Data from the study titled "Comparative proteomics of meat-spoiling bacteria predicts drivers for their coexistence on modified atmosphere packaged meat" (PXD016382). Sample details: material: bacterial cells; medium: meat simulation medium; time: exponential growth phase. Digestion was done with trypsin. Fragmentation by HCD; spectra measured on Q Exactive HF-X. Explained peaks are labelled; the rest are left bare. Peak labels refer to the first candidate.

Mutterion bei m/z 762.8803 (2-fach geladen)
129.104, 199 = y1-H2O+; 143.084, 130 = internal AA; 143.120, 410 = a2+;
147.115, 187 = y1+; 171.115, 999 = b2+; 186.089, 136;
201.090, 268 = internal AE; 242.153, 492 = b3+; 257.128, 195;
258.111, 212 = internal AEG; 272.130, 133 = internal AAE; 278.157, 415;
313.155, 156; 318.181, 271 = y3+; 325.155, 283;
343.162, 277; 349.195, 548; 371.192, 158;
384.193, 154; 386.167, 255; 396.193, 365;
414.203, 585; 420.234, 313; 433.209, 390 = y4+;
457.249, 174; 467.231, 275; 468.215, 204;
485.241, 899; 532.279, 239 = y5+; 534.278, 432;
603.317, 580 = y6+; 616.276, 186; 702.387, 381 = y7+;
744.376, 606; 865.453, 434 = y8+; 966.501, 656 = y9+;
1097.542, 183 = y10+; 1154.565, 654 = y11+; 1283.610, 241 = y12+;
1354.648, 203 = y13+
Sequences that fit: {"VAAEGMTYVAVDGNK": 0.99}
Calculated monoisotopic mass: 1523.7290 Da
Error: +11.2 ppm
Share of listed intensity explained: 52%
Protein: Elongation factor Ts (tsf, A0A9Q3T072)
Observed mass: 1523.746 Da